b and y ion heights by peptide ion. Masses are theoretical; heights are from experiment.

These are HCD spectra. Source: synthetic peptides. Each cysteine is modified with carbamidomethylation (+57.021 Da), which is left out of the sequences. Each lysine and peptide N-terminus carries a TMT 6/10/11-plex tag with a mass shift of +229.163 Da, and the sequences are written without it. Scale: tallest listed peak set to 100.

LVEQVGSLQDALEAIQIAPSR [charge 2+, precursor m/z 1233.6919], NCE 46
175.119	18.0 (y1)
262.151	2.0 (y2)
343.254	100.0 (b1)
359.204	17.0 (y3)
430.241	13.0 (y4)
442.323	44.0 (b2)
571.365	48.0 (b3)
699.424	36.0 (b4)
784.468	3.0 (y7)
798.492	10.0 (b5)
855.505	19.0 (y8)
942.546	8.0 (b7)
984.547	1.0 (y9)
1055.630	2.0 (b8)
1097.631	1.0 (y10)
1168.668	11.0 (y11)
1283.695	1.0 (y12)
1298.715	2.0 (b10)

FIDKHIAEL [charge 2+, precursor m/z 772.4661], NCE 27
377.239	10.0 (b1)
481.807	3.0 (b4++)
490.323	7.0 (b2)
550.337	41.0 (b5++)
582.325	5.0 (y5)
584.350	2.0 (y8++)
605.350	47.0 (b3)
606.879	91.0 (b6++)
642.397	63.0 (b7++)
706.919	100.0 (b8++)
939.582	36.0 (y6)
962.608	6.0 (b4)
1054.609	8.0 (y7)
1099.666	2.0 (b5)
1167.693	7.0 (y8)

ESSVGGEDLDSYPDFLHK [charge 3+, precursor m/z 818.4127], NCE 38
257.171	42.0 (y2++)
313.713	7.0 (y3++)
359.213	11.0 (b1)
376.276	73.0 (y1)
387.247	15.0 (y4++)
444.761	8.0 (y5++)
446.245	8.0 (b2)
493.287	70.0 (y6++)
513.335	100.0 (y2)
533.277	27.0 (b3)
574.819	7.0 (y7++)
626.419	23.0 (y3)
632.345	53.0 (b4)
689.367	23.0 (b5)
746.388	21.0 (b6)
773.487	20.0 (y4)
875.431	27.0 (b7)
888.514	17.0 (y5)
985.567	90.0 (y6)
990.458	78.0 (b8)
1103.542	7.0 (b9)
1148.630	4.0 (y7)
1218.569	34.0 (b10)
1235.662	4.0 (y8)
1305.601	23.0 (b11)
1468.664	10.0 (b12)

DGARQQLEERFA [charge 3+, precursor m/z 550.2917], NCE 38
237.123	16.0 (y2)
315.182	16.0 (b4++)
345.197	100.0 (b1)
379.211	6.0 (b5++)
393.224	22.0 (y3)
402.219	21.0 (b2)
443.241	21.0 (b6++)
473.256	29.0 (b3)
499.783	13.0 (b7++)
522.267	36.0 (y4)
564.304	32.0 (b8++)
628.825	24.0 (b9++)
651.310	24.0 (y5)
652.839	81.0 (y11++)
764.394	21.0 (y6)
885.474	4.0 (b6)
892.452	8.0 (y7)
1020.511	10.0 (y8)

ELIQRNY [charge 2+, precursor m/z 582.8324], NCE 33
182.081	7.0 (y1)
296.124	13.0 (y2)
359.213	46.0 (b1)
435.274	87.0 (b5++)
452.225	11.0 (y3)
472.297	57.0 (b2)
492.295	51.0 (b6++)
580.284	15.0 (y4)
585.381	100.0 (b3)
693.368	15.0 (y5)
713.440	41.0 (b4)
806.452	33.0 (y6)

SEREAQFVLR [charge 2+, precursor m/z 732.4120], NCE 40
175.119	100.0 (y1)
288.203	8.0 (y2)
317.202	9.0 (b1)
387.271	5.0 (y3)
446.245	9.0 (b2)
465.746	8.0 (b6++)
509.793	8.0 (y8++)
539.280	23.0 (b7++)
588.814	17.0 (b8++)
645.356	12.0 (b9++)
733.436	14.0 (y6)
862.478	10.0 (y7)
930.484	6.0 (b6)
1077.553	8.0 (b7)
1176.621	8.0 (b8)
1289.705	17.0 (b9)

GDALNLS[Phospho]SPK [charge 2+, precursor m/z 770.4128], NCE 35
287.192	10.0 (b1)
376.276	79.0 (y1)
402.219	86.0 (b2)
473.256	37.0 (b3)
473.328	100.0 (y2)
560.361	29.0 (y3)
586.340	35.0 (b4)
700.383	48.0 (b5)
813.467	18.0 (b6)